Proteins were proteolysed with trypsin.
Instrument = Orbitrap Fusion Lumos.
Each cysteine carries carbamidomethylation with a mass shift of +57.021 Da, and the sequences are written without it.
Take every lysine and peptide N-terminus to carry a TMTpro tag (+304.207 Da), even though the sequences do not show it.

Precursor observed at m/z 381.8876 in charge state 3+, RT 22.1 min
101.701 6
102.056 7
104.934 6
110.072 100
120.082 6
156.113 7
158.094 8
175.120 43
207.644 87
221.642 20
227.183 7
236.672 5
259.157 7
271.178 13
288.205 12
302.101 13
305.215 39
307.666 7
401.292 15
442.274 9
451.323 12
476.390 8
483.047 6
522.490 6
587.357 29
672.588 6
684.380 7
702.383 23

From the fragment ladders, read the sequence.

The neutral mass is 1142.641 Da for the 3+ precursor at m/z 381.8876.

In the y series, reading runs from the C-terminus and begins at water plus a proton (19.018):
y1 175.120: +156.102 = R
y2 288.205: +113.085 = L/I
y3 401.292: +113.087 = L/I
y ion 587.357: +186.065 = a gap (could be W, or A + D, or E + G, in either order)
y ion 702.383: +115.026 = D
Gap from the last y ion to MH+: 441.27 = H with the terminal +304.21

That gives HD[186.065]LLR; these steps do not settle the rest. Any L could be I.

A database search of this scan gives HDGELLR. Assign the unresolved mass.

The gap of 186.065 is GE, calculated 186.064.
The whole peptide comes to 1142.637 Da, against 1142.641 measured.

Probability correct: 0.99
Labelled peaks:
Imm-E 102.06
Imm-H 110.07
y1-NH3+ 158.09
y1+ 175.12
b1++ 221.64
y2-NH3+ 271.18
y2+ 288.21
internal DGE 302.10
cleaved tag 305.22
b3++ 307.67
y3+ 401.29
b1+ 442.27
y5+ 587.36
y6-H2O+ 684.38
y6+ 702.38